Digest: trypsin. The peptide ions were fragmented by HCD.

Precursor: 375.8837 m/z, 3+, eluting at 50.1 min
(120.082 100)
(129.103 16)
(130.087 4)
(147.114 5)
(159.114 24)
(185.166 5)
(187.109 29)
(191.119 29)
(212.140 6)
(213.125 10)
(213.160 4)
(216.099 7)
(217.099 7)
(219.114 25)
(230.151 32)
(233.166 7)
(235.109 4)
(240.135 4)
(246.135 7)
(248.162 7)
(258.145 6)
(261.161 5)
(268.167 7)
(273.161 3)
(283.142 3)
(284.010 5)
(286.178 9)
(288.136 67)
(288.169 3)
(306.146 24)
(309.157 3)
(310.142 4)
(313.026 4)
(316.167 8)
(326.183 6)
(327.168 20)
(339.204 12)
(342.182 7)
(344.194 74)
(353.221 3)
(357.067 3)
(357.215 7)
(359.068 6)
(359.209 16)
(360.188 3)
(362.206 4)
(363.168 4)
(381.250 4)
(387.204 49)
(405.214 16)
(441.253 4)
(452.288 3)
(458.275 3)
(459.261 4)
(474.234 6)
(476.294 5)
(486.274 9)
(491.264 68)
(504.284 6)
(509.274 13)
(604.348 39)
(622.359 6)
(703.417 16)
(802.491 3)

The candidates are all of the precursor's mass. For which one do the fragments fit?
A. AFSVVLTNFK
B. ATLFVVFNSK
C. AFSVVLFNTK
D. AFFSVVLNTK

C, sequence AFSVVLFNTK.

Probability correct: 0.99
Peak identities:
F immonium 120.08
y3-18 344.19
y4-18 491.26
b3-18 288.14
b4-18 387.20
y5-18 604.35
y2-18 230.15
SV internal 187.11
a2 191.12
b2 219.11
SV-28 internal 159.11
b3 306.15
y1-18 129.10
b4 405.21
y6-18 703.42
y4 509.27
SVV internal 286.18
b5-18 486.27
LF-28 internal 233.17
SVV-18 internal 268.17
FS-18 internal 217.10
NT internal 216.10
y4-18^2+ 246.14
y2 248.16
y5 622.36
b5 504.28
y1 147.11
VL-28 internal 185.17
LF internal 261.16
y3 362.21
y1-17 130.09
FNT internal 363.17
VL internal 213.16
FS internal 235.11
y7-18 802.49